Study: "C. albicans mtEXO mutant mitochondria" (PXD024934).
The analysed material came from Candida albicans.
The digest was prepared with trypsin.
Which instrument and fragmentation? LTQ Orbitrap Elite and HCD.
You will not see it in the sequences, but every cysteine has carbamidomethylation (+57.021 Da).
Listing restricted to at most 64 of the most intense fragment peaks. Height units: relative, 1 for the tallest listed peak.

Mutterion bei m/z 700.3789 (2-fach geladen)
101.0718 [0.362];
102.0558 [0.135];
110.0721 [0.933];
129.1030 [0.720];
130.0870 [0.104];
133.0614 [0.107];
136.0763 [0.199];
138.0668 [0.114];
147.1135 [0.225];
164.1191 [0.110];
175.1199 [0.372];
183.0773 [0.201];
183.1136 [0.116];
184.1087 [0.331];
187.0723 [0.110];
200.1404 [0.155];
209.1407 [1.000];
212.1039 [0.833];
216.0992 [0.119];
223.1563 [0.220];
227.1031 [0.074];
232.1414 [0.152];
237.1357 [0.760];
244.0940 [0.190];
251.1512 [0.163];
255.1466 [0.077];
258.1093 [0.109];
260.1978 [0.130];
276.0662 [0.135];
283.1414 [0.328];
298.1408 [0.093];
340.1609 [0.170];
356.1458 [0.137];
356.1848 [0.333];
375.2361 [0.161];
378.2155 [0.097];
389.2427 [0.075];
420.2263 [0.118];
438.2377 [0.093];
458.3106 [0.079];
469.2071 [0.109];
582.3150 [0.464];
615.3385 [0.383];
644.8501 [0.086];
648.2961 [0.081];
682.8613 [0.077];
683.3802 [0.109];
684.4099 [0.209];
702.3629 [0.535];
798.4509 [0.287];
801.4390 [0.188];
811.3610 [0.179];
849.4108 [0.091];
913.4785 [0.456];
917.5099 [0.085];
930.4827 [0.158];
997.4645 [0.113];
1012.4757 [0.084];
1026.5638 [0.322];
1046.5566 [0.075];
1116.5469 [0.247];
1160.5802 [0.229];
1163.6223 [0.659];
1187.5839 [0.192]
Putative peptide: HVHIDNPELLGR (99%)
Modified residues: none
Formula: C61H98N20O18
Precursor mass error: +4.6 ppm
Matched intensity: 40%
Bond coverage: 8 of 11
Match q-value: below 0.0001
Species: Candida albicans
Neutral mass: 1398.743 Da
Ion assignments: 175.1199 -> y_1 +R; 232.1414 -> y_2 +G; 458.3106 -> y_4 +LL; 684.4099 -> y_6 +PE; 798.4509 -> y_7 +N; 913.4785 -> y_8 +D; 1026.5638 -> y_9 +I; 1163.6223 -> y_10 +H; 582.3150 -> y_10 2+; 237.1357 -> b_2 +HV; 356.1848 -> b_3-H2O; 209.1407 -> a_2; 102.0558 -> Imm-E; 110.0721 -> Imm-H